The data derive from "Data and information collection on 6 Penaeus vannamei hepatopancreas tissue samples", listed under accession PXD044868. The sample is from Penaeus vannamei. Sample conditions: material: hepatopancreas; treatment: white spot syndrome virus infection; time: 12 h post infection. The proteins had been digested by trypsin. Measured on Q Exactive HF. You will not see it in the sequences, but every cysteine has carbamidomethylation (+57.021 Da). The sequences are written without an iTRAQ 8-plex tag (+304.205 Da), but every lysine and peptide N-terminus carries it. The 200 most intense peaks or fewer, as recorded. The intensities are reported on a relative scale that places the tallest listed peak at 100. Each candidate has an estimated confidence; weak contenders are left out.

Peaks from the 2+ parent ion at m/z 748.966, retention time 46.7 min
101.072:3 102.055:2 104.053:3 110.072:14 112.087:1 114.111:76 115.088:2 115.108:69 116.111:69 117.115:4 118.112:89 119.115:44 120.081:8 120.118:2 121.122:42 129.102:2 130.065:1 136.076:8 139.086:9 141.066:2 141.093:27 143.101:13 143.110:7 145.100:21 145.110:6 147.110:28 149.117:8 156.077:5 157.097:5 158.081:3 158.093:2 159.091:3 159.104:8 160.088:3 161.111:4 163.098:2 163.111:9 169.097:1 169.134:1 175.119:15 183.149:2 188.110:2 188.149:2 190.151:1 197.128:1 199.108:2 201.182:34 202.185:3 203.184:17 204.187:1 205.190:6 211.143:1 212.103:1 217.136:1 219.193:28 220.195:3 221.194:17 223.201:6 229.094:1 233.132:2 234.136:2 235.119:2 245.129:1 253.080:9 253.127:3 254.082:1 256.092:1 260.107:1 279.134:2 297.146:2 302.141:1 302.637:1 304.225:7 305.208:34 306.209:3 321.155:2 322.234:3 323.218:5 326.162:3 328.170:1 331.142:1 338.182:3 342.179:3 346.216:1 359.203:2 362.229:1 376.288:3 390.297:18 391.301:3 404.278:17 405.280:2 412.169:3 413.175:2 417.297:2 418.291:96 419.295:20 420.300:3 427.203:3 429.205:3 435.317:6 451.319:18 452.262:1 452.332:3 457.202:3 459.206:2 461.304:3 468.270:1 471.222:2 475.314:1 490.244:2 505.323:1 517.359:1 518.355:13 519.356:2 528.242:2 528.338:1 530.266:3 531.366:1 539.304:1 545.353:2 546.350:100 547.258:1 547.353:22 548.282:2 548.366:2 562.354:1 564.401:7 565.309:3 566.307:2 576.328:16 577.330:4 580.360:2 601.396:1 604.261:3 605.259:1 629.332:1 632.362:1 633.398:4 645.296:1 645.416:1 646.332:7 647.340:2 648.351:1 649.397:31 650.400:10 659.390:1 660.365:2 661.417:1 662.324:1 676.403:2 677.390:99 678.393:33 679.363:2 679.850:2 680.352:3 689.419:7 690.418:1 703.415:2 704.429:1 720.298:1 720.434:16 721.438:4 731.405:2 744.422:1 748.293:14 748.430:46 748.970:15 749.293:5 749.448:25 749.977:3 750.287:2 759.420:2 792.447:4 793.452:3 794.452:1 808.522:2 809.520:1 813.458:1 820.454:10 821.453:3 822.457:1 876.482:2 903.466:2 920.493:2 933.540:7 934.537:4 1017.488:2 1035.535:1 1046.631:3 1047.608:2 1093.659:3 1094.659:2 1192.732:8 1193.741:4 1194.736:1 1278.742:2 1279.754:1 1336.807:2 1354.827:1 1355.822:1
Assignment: VGDIMIIK (prob. 90%)
PTMs: only the fixed ones; Monoisotopic mass: 1495.9257 Da; Explained intensity: 31%; Bonds covered: 7 of 7; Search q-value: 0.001; Order not fixed by the main ion series: none
Peak assignments:
imm(M) 104.053
reporter 114.111
reporter 115.108
reporter 116.111
reporter 117.115
reporter 118.112
reporter 119.115
reporter 120.118
reporter 121.122
a1 376.288
b1 404.278
b1 iso1 405.280
y1 451.319
b2 461.304
y2 564.401
b3 576.328
b3 iso1 577.330
a4 661.417
b4 689.419
b4 iso1 690.418
p(2+) 748.970
y4 808.522
y4 iso1 809.520
b5 820.454
b5 iso1 821.453
b5 iso2 822.457
b6 933.540
b6 iso1 934.537
b7 1046.631
y7 1093.659
y7 iso1 1094.659